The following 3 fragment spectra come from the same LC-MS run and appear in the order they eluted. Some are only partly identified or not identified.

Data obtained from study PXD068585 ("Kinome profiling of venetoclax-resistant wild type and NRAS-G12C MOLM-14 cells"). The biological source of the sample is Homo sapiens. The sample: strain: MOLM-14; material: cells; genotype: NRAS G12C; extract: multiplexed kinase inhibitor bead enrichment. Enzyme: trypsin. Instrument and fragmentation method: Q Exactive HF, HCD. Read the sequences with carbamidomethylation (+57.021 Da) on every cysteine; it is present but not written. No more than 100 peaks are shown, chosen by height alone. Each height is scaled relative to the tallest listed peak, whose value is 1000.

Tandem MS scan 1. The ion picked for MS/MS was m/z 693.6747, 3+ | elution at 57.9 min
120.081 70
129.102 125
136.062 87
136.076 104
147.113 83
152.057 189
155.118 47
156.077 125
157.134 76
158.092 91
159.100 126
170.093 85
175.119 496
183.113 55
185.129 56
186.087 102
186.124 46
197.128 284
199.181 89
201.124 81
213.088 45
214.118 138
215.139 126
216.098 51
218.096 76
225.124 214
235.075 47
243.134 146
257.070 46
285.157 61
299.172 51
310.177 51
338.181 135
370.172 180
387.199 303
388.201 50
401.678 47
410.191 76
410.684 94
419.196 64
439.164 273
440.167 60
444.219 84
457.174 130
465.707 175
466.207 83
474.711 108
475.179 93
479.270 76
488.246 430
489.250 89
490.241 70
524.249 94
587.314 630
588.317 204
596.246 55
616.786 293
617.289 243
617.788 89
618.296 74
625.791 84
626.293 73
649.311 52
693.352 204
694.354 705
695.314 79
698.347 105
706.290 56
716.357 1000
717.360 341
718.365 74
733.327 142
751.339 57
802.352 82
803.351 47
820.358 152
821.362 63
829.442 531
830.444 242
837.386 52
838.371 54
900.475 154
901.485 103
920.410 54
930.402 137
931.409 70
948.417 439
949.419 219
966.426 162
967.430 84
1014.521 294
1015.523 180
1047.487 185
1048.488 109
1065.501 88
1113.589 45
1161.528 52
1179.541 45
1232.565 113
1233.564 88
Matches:
* [+42.0106]-TVQHQDSQVNALEVTPDR, probability 80%
* none of these, probability 20%
Interpreted peaks: int. AL-CO (157.134), y1-NH3 (158.092), y1 (175.119), int. VT-H2O (183.113), int. AL (185.129), int. NA (186.087), int. VN-CO (186.124), int. VT (201.124), int. PD (213.088), int. VN (214.118), a2 (215.139), int. SQ (216.098), b2-H2O (225.124), b2 (243.134), y5-H2O(2+) (285.157), int. NAL (299.172), y3-NH3 (370.172), y3 (387.199), y3+i (388.201), b7-H2O(2+) (410.684), b8-H2O(2+) (474.711), y4 (488.246), y4+i (489.250), b4-H2O (490.241), b9-H2O(2+) (524.249), y5 (587.314), y5+i (588.317), b11-H2O(2+) (616.786), b11-H2O(2+)+i (617.289), b11-H2O(2+)+2i (617.788), b11(2+) (625.791), b11(2+)+i (626.293), y6-H2O (698.347), y6 (716.357), y6+i (717.360), y6+2i (718.365), b6-H2O (733.327), b6 (751.339), b7-H2O (820.358), b7-H2O+i (821.362), y7 (829.442), y7+i (830.444), b7 (838.371), y8 (900.475), y8+i (901.485), b8-H2O (948.417), b8-H2O+i (949.419), b8 (966.426), b8+i (967.430), y9 (1014.521), y9+i (1015.523), b9-H2O (1047.487), b9-H2O+i (1048.488), b9 (1065.501), y10 (1113.589), b10-H2O (1161.528), b10 (1179.541), b11-H2O (1232.565), b11-H2O+i (1233.564)

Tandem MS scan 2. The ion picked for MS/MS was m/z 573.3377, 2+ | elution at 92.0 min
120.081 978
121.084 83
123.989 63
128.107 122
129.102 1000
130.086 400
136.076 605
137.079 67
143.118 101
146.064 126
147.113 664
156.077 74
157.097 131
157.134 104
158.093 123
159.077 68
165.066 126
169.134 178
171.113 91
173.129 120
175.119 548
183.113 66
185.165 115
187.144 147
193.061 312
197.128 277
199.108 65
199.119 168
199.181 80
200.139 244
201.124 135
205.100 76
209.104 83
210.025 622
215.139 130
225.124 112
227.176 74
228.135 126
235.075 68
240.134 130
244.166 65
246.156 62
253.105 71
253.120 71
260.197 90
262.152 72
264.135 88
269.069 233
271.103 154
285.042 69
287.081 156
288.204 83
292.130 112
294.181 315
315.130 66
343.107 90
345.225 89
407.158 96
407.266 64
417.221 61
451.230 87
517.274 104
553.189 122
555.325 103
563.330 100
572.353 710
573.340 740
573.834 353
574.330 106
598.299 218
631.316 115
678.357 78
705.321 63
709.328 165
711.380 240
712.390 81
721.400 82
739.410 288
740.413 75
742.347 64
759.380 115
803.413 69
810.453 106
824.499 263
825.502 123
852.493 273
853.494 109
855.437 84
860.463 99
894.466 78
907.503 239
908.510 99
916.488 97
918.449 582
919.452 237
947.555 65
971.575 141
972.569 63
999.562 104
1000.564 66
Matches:
* [+42.0106]-RPLTAGTLFK, probability 80%
* none of these, probability 20%
Interpreted peaks: imm F (120.081), imm F+i (121.084), y1-H2O (129.102), y1-NH3 (130.086), y1 (147.113), b1 (199.119), y2 (294.181), y3 (407.266), b5-H2O (563.330), prec(2+) (573.340), b7-H2O (721.400), b7 (739.410), b7+i (740.413), a8 (824.499), a8+i (825.502), b8 (852.493), b8+i (853.494), y9 (947.555), b9 (999.562), b9+i (1000.564)

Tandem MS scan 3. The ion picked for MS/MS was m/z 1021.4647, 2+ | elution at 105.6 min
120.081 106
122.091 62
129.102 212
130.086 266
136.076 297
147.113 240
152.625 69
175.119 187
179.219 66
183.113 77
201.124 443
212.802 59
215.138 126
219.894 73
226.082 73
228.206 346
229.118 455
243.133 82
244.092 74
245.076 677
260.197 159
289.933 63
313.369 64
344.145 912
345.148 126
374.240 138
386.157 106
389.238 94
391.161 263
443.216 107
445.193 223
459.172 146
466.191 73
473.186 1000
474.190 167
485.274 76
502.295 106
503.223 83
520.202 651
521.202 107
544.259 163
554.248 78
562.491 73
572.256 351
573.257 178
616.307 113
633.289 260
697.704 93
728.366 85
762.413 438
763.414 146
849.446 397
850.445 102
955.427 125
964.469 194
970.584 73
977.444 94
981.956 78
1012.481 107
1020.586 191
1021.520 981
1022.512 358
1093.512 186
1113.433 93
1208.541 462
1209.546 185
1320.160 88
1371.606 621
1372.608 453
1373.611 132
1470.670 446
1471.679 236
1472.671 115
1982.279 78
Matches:
* DIDEVVYDEDSPYQNIK, probability 99%
Interpreted peaks: y1-H2O (129.102), y1-NH3 (130.086), imm Y (136.076), y1 (147.113), a2 (201.124), b2 (229.118), int. DE (245.076), y2 (260.197), b3 (344.145), b3+i (345.148), y3 (374.240), int. DEVV (443.216), a4 (445.193), b4 (473.186), b4+i (474.190), y4-NH3 (485.274), y4 (502.295), int. PYQN (503.223), a5 (544.259), b5-H2O (554.248), b5 (572.256), b5+i (573.257), int. PYQNI (616.307), y6 (762.413), y6+i (763.414), y7 (849.446), y7+i (850.445), y8 (964.469), y9 (1093.512), y10 (1208.541), y10+i (1209.546), y11 (1371.606), y11+i (1372.608), y11+2i (1373.611), y12 (1470.670), y12+i (1471.679), y12+2i (1472.671)